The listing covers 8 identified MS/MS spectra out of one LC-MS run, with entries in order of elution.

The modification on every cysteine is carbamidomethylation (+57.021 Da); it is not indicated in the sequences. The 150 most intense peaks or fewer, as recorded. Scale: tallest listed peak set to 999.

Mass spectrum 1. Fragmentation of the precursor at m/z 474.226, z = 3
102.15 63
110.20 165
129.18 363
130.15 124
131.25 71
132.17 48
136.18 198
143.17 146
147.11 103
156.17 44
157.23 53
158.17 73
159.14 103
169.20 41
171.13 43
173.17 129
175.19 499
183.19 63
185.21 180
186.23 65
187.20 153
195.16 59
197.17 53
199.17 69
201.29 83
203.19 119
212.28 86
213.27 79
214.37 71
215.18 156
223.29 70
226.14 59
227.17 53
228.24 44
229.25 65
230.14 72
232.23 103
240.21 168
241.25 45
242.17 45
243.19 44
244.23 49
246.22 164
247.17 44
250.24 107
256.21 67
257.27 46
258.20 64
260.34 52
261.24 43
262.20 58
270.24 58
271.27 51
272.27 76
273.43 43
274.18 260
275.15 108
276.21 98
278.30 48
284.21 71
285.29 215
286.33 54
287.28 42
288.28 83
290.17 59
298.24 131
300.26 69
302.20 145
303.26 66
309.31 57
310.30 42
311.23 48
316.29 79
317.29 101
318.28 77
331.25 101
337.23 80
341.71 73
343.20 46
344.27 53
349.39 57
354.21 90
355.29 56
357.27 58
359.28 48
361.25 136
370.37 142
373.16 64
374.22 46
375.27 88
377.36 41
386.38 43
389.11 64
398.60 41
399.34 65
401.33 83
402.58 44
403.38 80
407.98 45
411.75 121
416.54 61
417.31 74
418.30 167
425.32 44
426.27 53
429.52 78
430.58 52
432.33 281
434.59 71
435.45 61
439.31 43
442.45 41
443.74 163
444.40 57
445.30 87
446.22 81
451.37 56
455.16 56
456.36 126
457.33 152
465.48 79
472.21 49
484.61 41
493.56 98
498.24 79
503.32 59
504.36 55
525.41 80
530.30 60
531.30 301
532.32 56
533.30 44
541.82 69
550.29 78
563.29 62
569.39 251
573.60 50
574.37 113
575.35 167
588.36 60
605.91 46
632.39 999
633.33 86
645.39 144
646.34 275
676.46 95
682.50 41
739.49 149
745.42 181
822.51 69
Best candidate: EQNYM[Oxidation]GLHTVGR
Confidence: 0.99
Other contenders: none in contention
Molecular formula: C59H93N19O20S
Explained intensity: 20%
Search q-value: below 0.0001
Identified fragments: 175.19 y1 +R; 232.23 y2 +G; 331.25 y3 +V; 432.33 y4 +T; 569.39 y5 +H; 682.50 y6 +L; 739.49 y7 +G; 443.74 y8^2 +M[Oxidation]; 525.41 y9^2 +Y; 646.34 y11^2 +QN; 258.20 b2 +EQ; 215.18 y2-NH3; 354.21 b3-H2O; 102.15 a1; 361.25 b6-H2O^2 or y7-H2O^2; 370.37 b6^2 or y7^2; 110.20 Imm-H; 136.18 Imm-Y

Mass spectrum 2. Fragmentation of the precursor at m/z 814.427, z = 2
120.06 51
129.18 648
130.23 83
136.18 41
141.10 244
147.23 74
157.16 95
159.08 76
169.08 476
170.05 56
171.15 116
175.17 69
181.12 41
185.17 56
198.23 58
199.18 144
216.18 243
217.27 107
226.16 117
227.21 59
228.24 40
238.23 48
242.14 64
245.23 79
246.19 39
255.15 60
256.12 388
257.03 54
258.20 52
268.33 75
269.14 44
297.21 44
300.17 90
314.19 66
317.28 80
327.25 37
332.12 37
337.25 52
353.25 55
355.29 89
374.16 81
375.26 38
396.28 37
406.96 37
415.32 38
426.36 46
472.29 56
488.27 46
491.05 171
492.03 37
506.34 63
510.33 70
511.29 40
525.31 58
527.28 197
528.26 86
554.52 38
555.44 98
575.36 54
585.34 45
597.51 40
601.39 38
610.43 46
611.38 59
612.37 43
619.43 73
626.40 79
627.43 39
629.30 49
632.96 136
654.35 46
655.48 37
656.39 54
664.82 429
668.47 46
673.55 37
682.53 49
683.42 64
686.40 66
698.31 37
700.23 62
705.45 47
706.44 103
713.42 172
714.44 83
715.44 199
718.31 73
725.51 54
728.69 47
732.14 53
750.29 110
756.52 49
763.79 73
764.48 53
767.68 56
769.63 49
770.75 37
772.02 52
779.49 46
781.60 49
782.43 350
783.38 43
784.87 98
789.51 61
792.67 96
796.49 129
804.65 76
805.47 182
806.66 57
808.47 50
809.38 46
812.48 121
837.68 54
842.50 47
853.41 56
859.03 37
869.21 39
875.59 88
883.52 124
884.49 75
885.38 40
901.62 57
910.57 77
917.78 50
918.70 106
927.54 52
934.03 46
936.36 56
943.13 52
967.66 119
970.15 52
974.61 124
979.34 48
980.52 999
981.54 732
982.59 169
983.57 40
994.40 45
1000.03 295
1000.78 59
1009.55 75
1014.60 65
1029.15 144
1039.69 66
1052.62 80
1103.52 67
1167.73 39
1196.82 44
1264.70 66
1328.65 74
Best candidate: TPTPQEGQAVLALM[Oxidation]R
Confidence: 0.90
Other contenders: none in contention
Molecular formula: C69H118N20O23S
Explained intensity: 17%
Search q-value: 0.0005
Protein match: Uncharacterized protein (SPN3US_0098, G5DEJ1)
Position in protein: 130-144
Identified fragments: 175.17 y1 +R; 506.34 y4 +ALM[Oxidation]; 619.43 y5 +L; 718.31 y6 +V; 789.51 y7 +A; 974.61 y9 +GQ; 1103.52 y10 +E; 1328.65 y12 +PQ; 664.82 y12^2; 715.44 y13^2 +T; 199.18 b2 +TP; 300.17 b3 +T; 525.31 b5 +PQ; 654.35 b6 +E; 910.57 b9 +GQA; 1009.55 b10 +V; 157.16 y1-H2O; 601.39 y5-H2O; 706.44 y13-H2O^2; 181.12 b2-H2O; 171.15 a2; 626.40 a6; 805.47 precursor-H2O^2

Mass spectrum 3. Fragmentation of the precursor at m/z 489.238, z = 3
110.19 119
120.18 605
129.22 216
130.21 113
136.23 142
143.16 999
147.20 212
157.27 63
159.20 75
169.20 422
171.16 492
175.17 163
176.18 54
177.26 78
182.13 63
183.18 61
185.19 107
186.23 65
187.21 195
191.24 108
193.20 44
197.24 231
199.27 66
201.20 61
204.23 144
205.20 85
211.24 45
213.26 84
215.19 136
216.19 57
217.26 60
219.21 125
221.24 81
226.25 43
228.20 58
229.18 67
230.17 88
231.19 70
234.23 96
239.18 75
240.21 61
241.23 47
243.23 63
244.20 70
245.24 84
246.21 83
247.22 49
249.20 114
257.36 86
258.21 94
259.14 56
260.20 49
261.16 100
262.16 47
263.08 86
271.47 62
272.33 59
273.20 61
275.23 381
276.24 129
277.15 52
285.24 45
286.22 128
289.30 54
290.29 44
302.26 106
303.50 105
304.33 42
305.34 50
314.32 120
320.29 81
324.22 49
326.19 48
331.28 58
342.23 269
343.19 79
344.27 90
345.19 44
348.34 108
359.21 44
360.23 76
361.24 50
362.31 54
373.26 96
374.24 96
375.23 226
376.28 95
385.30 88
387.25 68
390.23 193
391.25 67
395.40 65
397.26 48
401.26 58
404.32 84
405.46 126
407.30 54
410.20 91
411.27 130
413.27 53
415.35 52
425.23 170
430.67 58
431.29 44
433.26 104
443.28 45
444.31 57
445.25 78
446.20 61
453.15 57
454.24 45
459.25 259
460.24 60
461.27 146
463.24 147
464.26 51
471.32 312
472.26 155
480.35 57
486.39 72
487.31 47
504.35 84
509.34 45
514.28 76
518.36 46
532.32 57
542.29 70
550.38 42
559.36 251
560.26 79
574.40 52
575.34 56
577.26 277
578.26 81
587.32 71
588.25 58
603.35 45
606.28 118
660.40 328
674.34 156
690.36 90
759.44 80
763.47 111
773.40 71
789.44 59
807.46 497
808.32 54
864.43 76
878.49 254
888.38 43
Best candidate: AVPVFDM[Oxidation]LNDNSK
Confidence: 0.99
Other contenders: none in contention
Molecular formula: C63H100N16O22S
Explained intensity: 21%
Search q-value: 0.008
Protein match: Uncharacterized protein (SPN3US_0038, G5DED1)
Position in protein: 97-109
Identified fragments: 147.20 y1 +K; 234.23 y2 +S; 348.34 y3 +N; 463.24 y4 +D; 577.26 y5 +N; 690.36 y6 +L; 171.16 b2 +AV; 514.28 b5 +PVF; 660.40 b12^2; 143.16 a2; 120.18 Imm-F; 464.26 y4+i; 578.26 y5+i

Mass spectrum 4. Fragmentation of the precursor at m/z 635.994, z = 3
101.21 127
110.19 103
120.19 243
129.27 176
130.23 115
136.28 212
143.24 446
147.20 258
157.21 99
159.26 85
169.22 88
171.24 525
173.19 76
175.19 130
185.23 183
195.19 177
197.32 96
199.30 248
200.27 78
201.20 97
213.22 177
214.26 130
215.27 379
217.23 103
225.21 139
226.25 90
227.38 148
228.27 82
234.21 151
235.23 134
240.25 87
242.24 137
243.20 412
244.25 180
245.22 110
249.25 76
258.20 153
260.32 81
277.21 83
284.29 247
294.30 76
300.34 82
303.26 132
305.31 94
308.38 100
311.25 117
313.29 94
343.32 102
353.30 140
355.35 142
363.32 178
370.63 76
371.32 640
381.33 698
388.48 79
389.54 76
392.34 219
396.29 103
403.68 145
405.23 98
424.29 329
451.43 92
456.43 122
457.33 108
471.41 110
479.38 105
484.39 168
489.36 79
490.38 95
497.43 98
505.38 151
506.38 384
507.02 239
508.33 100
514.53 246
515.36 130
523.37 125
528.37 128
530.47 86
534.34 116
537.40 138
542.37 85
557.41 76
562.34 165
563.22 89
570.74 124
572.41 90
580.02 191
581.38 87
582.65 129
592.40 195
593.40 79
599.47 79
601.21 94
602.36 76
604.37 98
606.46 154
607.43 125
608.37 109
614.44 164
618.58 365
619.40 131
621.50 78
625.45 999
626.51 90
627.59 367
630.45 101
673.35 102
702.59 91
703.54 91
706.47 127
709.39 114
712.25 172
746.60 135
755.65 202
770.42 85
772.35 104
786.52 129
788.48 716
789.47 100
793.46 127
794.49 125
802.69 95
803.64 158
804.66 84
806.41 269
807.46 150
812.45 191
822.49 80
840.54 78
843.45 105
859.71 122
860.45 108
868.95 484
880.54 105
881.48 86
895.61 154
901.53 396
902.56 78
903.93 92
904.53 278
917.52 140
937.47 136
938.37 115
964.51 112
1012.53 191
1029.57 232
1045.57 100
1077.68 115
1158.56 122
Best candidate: VALLSHSNFGSSNSLSASK
Confidence: 0.99
Other contenders: none in contention
Molecular formula: C81H132N24O29
Explained intensity: 16%
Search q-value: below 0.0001
Identified fragments: 147.20 y1 +K; 234.21 y2 +S; 305.31 y3 +A; 392.34 y4 +S; 505.38 y5 +L; 592.40 y6 +S; 706.47 y7 +N; 793.46 y8 +S; 937.47 y10 +GS; 755.65 y15^2; 171.24 b2 +VA; 284.29 b3 +L; 484.39 b5 +LS; 621.50 b6 +H; 822.49 b8 +SN; 557.41 b11^2 +FGS; 143.24 a2; 880.54 y9 or b18^2; 110.19 Imm-H; 120.19 Imm-F; 593.40 y6+i

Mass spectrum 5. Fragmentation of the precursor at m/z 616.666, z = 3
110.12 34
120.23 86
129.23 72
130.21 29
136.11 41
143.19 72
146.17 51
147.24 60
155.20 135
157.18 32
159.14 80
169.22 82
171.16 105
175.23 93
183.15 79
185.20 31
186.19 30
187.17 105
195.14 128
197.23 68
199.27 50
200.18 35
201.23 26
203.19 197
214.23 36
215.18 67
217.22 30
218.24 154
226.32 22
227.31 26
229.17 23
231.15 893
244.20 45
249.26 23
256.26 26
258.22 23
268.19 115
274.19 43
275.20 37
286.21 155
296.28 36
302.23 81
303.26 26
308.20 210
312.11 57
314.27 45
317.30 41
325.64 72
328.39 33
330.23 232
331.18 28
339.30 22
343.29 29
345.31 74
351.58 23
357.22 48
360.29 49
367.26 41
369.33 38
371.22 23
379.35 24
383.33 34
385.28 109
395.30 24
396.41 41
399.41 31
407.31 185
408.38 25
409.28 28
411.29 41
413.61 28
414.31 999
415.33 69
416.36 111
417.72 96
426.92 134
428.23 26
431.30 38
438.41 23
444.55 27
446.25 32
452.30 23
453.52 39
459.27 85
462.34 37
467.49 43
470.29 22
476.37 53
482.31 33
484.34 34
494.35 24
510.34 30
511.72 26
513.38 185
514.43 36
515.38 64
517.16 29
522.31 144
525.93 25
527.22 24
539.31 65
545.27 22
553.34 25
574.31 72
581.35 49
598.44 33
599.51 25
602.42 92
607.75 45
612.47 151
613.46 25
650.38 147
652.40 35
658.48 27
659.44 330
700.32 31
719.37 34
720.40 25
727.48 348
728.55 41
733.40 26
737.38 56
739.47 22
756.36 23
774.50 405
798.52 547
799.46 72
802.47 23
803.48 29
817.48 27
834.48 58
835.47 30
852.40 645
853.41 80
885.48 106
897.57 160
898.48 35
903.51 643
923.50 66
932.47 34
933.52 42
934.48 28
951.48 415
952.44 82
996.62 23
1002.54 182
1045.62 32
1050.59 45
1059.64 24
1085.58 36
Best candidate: GHIVDQSDVVADVVPVAK
Confidence: 0.99
Other contenders: none in contention
Molecular formula: C81H134N22O27
Explained intensity: 43%
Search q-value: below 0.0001
Protein match: Putative virion structural protein 10 (SPN3US_0084, G5DEH7)
Position in protein: 68-85
Identified fragments: 147.24 y1 +K; 218.24 y2 +A; 317.30 y3 +V; 159.14 y3^2; 414.31 y4 +P; 513.38 y5 +V; 612.47 y6 +V; 727.48 y7 +D; 798.52 y8 +A; 897.57 y9 +V; 996.62 y10 +V; 195.14 b2 +GH; 308.20 b3 +I; 407.31 b4 +V; 522.31 b5 +D; 650.38 b6 +Q; 737.38 b7 +S; 852.40 b8 +D; 426.92 b8^2; 951.48 b9 +V; 1050.59 b10 +V; 659.44 b13-H2O^2; 110.12 Imm-H; 408.38 b4+i; 415.33 y4+i; 514.43 y5+i; 613.46 y6+i; 728.55 y7+i; 799.46 y8+i; 853.41 b8+i; 898.48 y9+i; 952.44 b9+i

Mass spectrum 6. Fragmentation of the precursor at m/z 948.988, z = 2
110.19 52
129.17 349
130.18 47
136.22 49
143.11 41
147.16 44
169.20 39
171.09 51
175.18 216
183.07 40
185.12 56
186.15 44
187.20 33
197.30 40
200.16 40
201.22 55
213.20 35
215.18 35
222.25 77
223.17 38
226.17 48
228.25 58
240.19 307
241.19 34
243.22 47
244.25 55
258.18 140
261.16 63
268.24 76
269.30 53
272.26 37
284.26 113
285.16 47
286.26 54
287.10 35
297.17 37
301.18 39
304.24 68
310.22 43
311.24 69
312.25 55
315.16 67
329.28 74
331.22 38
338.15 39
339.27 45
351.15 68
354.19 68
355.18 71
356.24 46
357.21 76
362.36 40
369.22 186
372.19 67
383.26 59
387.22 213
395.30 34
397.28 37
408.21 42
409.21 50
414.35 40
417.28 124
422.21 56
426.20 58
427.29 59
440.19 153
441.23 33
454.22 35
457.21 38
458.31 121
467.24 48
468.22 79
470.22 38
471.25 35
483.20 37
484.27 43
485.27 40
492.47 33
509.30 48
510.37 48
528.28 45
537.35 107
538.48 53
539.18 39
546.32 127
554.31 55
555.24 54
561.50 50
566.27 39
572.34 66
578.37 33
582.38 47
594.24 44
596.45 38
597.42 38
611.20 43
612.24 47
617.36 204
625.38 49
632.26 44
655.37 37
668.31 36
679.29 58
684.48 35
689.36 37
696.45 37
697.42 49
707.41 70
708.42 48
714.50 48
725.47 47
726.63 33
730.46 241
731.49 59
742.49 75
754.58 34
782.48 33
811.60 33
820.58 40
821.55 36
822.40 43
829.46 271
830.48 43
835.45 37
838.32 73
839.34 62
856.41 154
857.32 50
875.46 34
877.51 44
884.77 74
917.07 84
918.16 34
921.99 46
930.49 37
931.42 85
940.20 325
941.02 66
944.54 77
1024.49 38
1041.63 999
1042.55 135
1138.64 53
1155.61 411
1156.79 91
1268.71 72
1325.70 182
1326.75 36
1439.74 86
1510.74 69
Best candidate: EKEANGLNPDVLAEIER
Confidence: 0.99
Other contenders: none in contention
Molecular formula: C80H133N23O30
Explained intensity: 49%
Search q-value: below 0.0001
Identified fragments: 175.18 y1 +R; 304.24 y2 +E; 417.28 y3 +I; 546.32 y4 +E; 617.36 y5 +A; 730.46 y6 +L; 829.46 y7 +V; 944.54 y8 +D; 1041.63 y9 +P; 1155.61 y10 +N; 1268.71 y11 +L; 1325.70 y12 +G; 1439.74 y13 +N; 1510.74 y14 +A; 258.18 b2 +EK; 387.22 b3 +E; 458.31 b4 +A; 572.34 b5 +N; 742.49 b7 +GL; 856.41 b8 +N; 528.28 y4-H2O; 1138.64 y10-NH3; 240.19 b2-H2O; 369.22 b3-H2O; 440.19 b4-H2O; 554.31 b5-H2O; 612.24 b6-NH3; 725.47 b7-NH3; 714.50 a7; 940.20 precursor-H2O^2; 731.49 y6+i; 830.48 y7+i; 857.32 b8+i; 1042.55 y9+i; 1156.79 y10+i; 1326.75 y12+i

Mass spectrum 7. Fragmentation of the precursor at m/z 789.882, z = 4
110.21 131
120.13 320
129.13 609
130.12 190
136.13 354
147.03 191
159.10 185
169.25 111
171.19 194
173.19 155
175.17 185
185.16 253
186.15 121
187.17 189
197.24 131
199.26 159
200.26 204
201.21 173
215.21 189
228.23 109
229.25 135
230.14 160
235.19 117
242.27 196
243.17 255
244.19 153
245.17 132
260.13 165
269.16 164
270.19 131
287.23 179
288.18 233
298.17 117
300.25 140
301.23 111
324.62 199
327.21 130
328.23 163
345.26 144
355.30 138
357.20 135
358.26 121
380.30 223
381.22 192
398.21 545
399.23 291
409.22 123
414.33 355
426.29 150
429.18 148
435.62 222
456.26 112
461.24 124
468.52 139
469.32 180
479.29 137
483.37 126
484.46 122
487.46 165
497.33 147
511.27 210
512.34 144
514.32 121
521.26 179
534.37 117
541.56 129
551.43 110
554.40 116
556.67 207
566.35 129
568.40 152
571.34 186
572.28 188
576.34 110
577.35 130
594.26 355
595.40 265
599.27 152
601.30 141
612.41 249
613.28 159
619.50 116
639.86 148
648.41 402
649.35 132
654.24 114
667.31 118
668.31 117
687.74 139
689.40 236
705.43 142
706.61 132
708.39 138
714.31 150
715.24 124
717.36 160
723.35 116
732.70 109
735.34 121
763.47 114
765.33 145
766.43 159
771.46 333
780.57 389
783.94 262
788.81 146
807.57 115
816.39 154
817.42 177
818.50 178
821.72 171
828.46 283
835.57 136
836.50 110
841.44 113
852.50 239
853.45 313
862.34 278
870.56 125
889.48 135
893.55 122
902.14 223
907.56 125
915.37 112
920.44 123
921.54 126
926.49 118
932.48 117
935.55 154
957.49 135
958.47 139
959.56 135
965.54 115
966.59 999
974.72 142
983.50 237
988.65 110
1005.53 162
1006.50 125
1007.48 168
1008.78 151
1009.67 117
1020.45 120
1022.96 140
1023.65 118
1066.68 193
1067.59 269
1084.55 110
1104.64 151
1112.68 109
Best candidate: RKPDSLFDYRFDDFEIEGYDPHPGIK
Confidence: 0.99
Other contenders: none in contention
Molecular formula: C145H206N36O44
Explained intensity: 19%
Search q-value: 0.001
Identified fragments: 147.03 y1 +K; 260.13 y2 +I; 414.33 y4 +PG; 551.43 y5 +H; 648.41 y6 +P; 763.47 y7 +D; 926.49 y8 +Y; 983.50 y9 +G; 1112.68 y10 +E; 497.33 b4; 828.46 b13^2; 902.14 b14^2 +F; 1022.96 b16^2 +EI; 129.13 a1 or y1-H2O; 966.59 b15^2 or b24^3; 110.21 Imm-H; 120.13 Imm-F; 136.13 Imm-Y; 649.35 y6+i

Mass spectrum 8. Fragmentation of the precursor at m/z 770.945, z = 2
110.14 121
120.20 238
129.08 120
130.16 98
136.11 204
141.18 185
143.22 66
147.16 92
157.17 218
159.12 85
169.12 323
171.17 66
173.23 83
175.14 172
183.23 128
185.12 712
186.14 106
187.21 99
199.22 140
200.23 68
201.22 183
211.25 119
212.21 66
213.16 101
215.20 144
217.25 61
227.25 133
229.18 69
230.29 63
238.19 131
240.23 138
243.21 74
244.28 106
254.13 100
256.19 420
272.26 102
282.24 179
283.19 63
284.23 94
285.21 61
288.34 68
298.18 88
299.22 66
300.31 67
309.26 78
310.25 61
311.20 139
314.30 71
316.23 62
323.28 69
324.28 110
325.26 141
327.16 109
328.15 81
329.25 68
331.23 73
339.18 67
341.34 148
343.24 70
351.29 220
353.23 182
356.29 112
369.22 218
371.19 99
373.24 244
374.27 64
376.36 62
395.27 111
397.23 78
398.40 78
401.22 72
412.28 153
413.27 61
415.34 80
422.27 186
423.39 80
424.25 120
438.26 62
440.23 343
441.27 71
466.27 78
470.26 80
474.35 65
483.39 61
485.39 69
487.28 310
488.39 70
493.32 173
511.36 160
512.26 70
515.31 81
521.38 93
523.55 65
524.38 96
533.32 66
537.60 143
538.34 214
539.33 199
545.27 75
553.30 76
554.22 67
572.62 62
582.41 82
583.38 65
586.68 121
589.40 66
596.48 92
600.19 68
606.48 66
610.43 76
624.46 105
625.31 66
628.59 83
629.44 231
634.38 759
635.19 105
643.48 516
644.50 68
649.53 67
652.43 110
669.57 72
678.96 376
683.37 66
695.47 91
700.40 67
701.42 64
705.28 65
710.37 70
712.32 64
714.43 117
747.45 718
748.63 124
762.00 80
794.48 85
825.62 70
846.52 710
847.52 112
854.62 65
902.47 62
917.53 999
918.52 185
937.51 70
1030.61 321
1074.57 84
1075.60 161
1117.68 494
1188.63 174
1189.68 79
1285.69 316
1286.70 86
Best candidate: IAAPASLAVLFNPTR
Confidence: 0.99
Other contenders: none in contention
Molecular formula: C71H117N19O19
Explained intensity: 48%
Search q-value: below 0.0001
Identified fragments: 175.14 y1 +R; 373.24 y3 +PT; 487.28 y4 +N; 634.38 y5 +F; 747.45 y6 +L; 846.52 y7 +V; 917.53 y8 +A; 1030.61 y9 +L; 1117.68 y10 +S; 1188.63 y11 +A; 1285.69 y12 +P; 643.48 y12^2; 678.96 y13^2 +A; 714.43 y14^2 +A; 185.12 b2 +IA; 256.19 b3 +A; 353.23 b4 +P; 424.25 b5 +A; 511.36 b6 +S; 624.46 b7 +L; 695.47 b8 +A; 794.48 b9 +V; 470.26 y4-NH3; 238.19 b3-H2O; 493.32 b6-H2O; 325.26 a4; 483.39 a6; 157.17 a2 or y1-H2O; 762.00 precursor-H2O^2; 120.20 Imm-F; 374.27 y3+i; 488.39 y4+i; 512.26 b6+i; 635.19 y5+i; 748.63 y6+i; 847.52 y7+i; 918.52 y8+i; 1189.68 y11+i; 1286.70 y12+i

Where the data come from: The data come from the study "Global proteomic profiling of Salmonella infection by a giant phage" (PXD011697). Sample source (organism): Salmonella phage SPN3US. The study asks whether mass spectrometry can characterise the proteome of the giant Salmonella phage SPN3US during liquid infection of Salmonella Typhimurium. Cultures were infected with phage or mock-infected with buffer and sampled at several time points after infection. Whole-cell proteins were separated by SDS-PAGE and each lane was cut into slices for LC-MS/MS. The sample: material: cells; medium: M9CA medium with glucose. Digestion: trypsin. Instrument = Orbitrap Fusion Lumos. Low-resolution MS/MS; allow 0.5 m/z on fragment masses.